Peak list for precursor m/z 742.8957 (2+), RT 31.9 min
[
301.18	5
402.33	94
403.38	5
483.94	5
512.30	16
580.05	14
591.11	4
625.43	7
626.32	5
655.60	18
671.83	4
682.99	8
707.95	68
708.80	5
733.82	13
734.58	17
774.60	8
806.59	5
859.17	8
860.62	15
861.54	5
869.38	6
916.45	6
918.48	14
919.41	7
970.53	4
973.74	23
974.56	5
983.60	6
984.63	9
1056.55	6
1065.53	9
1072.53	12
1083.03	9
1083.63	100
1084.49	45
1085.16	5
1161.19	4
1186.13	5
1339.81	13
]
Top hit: DIALVLDEDVPASK
Posterior probability: 99%
Alternative assignments: none close
Theoretical neutral mass: 1483.7770 Da | Matched intensity: 59% | Cleavages seen: 6 of 13 | Order not shown by the fragments: D1-L4, D7-E8, P11-K14
Fragment matches:
402.33	y(4)
403.38	y(4) iso1
512.30	b(5)
625.43	b(6)
733.82	precursor-H2O(2+)
860.62	y(8)
861.54	y(8) iso1
869.38	b(8)
973.74	y(9)
974.56	y(9) iso1
984.63	b(9)
1065.53	b(10)-H2O
1072.53	y(10)
1083.63	b(10)
1084.49	b(10) iso1

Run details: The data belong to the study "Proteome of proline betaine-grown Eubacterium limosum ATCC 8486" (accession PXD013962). Species sampled: Eubacterium limosum. Conditions of this sample: strain: ATCC 8486; material: cells; medium: defined medium with 50 mM proline betaine; treatment: growth substrate proline betaine. The enzyme used for digestion was trypsin. Instrument used: Orbitrap Fusion. MS2 resolution: low (0.5 m/z tolerance).